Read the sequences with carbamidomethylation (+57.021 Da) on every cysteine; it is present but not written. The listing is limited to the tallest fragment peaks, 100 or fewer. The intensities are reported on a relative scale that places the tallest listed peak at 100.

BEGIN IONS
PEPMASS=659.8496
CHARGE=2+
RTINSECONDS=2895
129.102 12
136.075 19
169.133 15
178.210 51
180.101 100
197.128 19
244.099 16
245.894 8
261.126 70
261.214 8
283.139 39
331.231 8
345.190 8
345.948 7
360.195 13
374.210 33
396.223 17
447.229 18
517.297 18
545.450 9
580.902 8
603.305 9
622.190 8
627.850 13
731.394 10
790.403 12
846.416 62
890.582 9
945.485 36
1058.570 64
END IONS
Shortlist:
  LM(+15.99)LVDVDADALK, probability 99%
Elemental formula: C57H99N13O20S
Calculated mass: 1317.6850 Da
Precursor error: -0.3 ppm
Intensity explained: 51%
Cleavages seen: 7 of 11
Source protein: Short-chain dehydrogenase/reductase SDR (MSMEI_4090, I7FPA9)
Location: 37-48
Neutral mass: 1317.685 Da
Fragment matches:
129.102,y_1-H2O
197.128,b_2-CH4SO
261.126,b_2
331.231,y_3
360.195,int. M(+15.99)LV
374.210,b_3
517.297,y_5
603.305,y_11++
627.850,precursor-CH4SO++
731.394,y_7
846.416,y_8
945.485,y_9
1058.570,y_10

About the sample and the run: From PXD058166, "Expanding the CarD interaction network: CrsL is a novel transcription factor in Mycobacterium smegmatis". The analysed material came from Mycolicibacterium smegmatis. The sample: material: cells; genotype: wild type (untagged); time: stationary phase (24 h); medium: Middlebrook 7H9 with 0.2% glycerol and 0.05% Tween 80; extract: anti-FLAG immunoprecipitation eluate. Peptides were generated by digestion with trypsin. Fragmentation was carried out by HCD, with Orbitrap Fusion Lumos as the instrument.